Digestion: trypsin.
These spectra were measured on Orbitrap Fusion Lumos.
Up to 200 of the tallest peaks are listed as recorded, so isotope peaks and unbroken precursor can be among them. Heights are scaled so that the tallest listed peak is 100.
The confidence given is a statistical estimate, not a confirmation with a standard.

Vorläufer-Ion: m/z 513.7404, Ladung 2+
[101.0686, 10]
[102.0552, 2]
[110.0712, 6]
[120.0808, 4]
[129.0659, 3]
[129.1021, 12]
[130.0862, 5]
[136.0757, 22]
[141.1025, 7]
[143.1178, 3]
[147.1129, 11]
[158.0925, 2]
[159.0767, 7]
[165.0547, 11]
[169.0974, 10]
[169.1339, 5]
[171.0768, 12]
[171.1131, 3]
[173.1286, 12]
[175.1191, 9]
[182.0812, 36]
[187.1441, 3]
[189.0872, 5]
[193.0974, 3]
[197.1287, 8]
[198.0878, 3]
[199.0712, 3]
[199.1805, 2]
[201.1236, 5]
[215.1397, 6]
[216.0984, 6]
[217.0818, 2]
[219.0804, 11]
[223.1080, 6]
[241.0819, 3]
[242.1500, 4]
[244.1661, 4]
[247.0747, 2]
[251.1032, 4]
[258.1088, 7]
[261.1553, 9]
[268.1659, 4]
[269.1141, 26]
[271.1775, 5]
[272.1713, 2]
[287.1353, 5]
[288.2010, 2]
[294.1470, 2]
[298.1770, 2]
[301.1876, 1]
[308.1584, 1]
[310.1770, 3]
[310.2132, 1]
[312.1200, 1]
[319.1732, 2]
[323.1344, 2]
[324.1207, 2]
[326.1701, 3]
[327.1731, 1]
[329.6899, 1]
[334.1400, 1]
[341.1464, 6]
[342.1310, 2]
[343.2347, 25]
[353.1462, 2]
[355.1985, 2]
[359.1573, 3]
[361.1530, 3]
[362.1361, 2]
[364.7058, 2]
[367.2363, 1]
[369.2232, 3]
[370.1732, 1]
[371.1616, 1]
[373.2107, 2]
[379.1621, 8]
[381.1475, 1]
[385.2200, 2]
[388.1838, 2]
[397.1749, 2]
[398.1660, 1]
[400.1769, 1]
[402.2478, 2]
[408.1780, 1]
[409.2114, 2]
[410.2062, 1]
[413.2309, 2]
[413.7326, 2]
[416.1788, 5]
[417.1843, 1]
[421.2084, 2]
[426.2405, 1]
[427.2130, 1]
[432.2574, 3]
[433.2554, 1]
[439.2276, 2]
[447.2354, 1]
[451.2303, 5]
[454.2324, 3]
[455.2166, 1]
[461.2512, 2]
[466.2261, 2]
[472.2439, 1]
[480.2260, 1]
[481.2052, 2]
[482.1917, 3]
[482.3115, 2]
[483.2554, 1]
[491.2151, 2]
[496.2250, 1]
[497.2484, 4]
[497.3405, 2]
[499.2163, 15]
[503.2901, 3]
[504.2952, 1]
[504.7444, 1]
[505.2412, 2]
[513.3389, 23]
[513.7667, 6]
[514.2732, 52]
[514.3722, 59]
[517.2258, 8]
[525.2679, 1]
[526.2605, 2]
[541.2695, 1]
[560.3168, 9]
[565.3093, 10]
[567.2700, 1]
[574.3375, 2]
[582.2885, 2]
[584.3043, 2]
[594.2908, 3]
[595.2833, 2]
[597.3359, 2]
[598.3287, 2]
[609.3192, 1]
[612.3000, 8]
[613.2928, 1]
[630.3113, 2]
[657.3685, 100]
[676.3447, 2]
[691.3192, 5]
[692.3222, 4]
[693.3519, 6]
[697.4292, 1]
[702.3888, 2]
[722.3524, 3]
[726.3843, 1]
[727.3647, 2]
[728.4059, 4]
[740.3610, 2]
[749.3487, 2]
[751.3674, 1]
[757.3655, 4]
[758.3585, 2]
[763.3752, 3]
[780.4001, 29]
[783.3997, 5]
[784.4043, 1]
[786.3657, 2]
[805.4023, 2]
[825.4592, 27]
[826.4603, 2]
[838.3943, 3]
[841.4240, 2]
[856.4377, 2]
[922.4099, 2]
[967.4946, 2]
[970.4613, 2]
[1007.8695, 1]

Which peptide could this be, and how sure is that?
1. SAQETIQSY (almost certain)

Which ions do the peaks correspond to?
102.0552,imm E
136.0757,imm Y
159.0767,b2
182.0812,y1
251.1032,y2-H2O
269.1141,y2
287.1353,b3
341.1464,internal-QET-H2O
359.1573,internal-QET
379.1621,y3-H2O
388.1838,a4
397.1749,y3
398.1660,b4-H2O
416.1788,b4
417.1843,b4 13C
472.2439,internal-QETI
499.2163,b5-H2O
517.2258,b5
612.3000,b6-H2O
630.3113,b6
740.3610,b7-H2O
922.4099,y8-NH3

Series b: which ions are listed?
b2, b3, b4, b5 and b6.

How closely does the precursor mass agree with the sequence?
That is an error of -0.3 ppm, since the calculated m/z is 513.7406.

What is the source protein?
MICOS complex subunit MIC60 (g.31312, A0A1B6F4T9, Cuerna arida), residues 106 to 114; number of other genes with the same peptide: 1.